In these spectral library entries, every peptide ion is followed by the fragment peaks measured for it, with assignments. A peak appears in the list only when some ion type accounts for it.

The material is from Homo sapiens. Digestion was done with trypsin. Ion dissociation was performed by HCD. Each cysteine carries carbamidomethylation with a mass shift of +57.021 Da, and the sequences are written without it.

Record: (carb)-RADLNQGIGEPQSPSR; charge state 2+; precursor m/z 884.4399
175.119 / 8 = y1+, 200.115 / 2 = b1+, 226.118 / 2 = int(PQ), 313.151 / 2 = int(PQS), 342.176 / 6 = y3-NH3+, 343.162 / 3 = int(DLN), 359.203 / 5 = y3+, 369.152 / 7 = b3-NH3+
386.178 / 9 = b3+, 414.199 / 2 = int(ADLN), 429.209 / 3 = y8++, 446.234 / 3 = y4+, 653.335 / 2 = y6-H2O+, 654.319 / 3 = y6-NH3+, 671.346 / 21 = y6+, 857.411 / 5 = y8+
875.434 / 5 = precursor-H2O++, 875.926 / 100 = precursor-NH3++, 911.474 / 2 = b8+, 970.496 / 3 = y9+, 1027.515 / 8 = y10+, 1069.534 / 3 = a10+, 1080.507 / 7 = b10-NH3+, 1097.533 / 11 = b10+
1155.574 / 4 = y11+, 1252.596 / 1 = y12-NH3+, 1269.619 / 3 = y12+, 1294.649 / 3 = a12+, 1322.645 / 1 = b12+, 1382.701 / 11 = y13+, 1392.655 / 2 = b13-NH3+, 1409.687 / 2 = b13+
1568.769 / 2 = y15+, 1593.758 / 2 = b15+, 1594.750 / 3 = b15+ iso1
Conf.: 99%